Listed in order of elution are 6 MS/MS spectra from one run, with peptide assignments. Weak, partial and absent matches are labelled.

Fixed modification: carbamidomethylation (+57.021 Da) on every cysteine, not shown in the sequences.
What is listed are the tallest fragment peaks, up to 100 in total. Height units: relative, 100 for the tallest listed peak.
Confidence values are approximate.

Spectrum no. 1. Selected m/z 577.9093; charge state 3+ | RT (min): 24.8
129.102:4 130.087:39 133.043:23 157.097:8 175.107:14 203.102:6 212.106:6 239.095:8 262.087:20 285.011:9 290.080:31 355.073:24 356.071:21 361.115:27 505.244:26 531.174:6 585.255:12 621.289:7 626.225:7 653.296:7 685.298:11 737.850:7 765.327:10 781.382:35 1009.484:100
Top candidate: TTCEACPMGYREEK
Probability correct: 90%
Calculated mass: 1730.7062 Da
Cleavages seen: 5 of 13
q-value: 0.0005
Matched peaks:
y1-H2O	129.102
y1-NH3	130.087
immonium C(cam)	133.043
a2	175.107
b2	203.102
TC internal	262.087
CE internal	290.080
CEA internal	361.115
y8++	505.244
y9++	585.255
y11++	685.298
y12++	765.327
y6	781.382
y8	1009.484

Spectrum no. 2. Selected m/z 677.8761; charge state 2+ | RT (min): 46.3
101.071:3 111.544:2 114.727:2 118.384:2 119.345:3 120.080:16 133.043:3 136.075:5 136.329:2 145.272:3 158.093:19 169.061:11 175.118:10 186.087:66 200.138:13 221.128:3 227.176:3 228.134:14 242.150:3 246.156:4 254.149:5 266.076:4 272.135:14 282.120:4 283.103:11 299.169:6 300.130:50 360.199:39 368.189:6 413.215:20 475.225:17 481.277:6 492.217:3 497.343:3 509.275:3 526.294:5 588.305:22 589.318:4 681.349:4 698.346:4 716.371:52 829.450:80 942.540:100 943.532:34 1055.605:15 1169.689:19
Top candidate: STGSVRQLLHEK
Probability correct: 80%
Matched peaks:
immonium Q	101.071
y3	413.215
y4-NH3	509.275
y4	526.294
b6	588.305
b7-H2O	698.346
b7	716.371
b8	829.450
b9	942.540

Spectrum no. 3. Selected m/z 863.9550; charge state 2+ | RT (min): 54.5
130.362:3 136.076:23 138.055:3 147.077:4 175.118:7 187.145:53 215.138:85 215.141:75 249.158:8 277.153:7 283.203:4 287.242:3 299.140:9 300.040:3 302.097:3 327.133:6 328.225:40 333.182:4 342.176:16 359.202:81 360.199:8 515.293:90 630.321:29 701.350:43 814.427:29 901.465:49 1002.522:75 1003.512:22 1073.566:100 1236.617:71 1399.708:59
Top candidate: TLIYYATSLADGVPSR
Probability correct: 99%
Calculated mass: 1725.8938 Da
Cleavages seen: 12 of 15
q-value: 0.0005
Matched peaks:
immonium Y	136.076
y1	175.118
a2	187.145
b2	215.138
IY-CO internal	249.158
IY internal	277.153
YY-CO internal	299.140
YY internal	327.133
b3	328.225
y3-NH3	342.176
y3	359.202
y5	515.293
y6	630.321
y7	701.350
y8	814.427
y9	901.465
y10	1002.522
y11	1073.566
y12	1236.617
y13	1399.708

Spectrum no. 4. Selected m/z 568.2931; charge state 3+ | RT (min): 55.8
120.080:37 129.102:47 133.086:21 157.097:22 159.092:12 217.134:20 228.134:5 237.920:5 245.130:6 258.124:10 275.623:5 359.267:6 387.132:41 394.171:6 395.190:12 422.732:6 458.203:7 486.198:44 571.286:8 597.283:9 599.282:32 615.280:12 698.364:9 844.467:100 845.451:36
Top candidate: GVAWSNPFPECVIVK
Probability correct: 90%
Calculated mass: 1701.8549 Da
Cleavages seen: 5 of 14
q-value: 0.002
Matched peaks:
immonium F	120.080
a2	129.102
b2	157.097
immonium W	159.092
PF-CO internal	217.134
b3	228.134
PF internal	245.130
AW internal	258.124
y3	359.267
PEC internal	387.132
y7++	422.732
PECV internal	486.198
b6-H2O	597.283
PECVI internal	599.282
b6	615.280
y7	844.467

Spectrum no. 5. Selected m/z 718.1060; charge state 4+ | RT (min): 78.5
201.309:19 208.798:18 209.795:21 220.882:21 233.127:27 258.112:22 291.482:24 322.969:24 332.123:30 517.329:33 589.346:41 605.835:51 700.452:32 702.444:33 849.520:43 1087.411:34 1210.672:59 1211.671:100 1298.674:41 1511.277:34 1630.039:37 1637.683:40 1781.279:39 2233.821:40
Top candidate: DSFYCSPFTISGSPLPYTFITVEIK
Probability correct: 60%
Matched peaks:
b3-H2O	332.123
y5	589.346
y10++	605.835
y6	702.444
y7	849.520
b9-H2O	1087.411
y10	1210.672

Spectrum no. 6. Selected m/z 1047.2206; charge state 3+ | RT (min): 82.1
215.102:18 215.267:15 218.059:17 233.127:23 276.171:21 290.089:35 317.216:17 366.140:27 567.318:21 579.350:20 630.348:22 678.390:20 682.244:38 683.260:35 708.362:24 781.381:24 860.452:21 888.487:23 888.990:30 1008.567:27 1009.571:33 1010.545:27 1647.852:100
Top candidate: DVTDTTALITWFKPLAEIDSIELSYGIK
Probability correct: 60%
Matched peaks:
b2	215.102
y3	317.216
y5	567.318
y16++	888.487
y16++ M+1	888.990
y9	1009.571
y15	1647.852

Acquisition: The biological source of the sample is Mus musculus. Exosomes isolated from mouse plasma; proteomic LC-MS/MS on a Q Exactive. Sample details: material: plasma-derived exosomes; treatment: untreated. Cleavage enzyme: trypsin. The spectra were recorded on Q Exactive.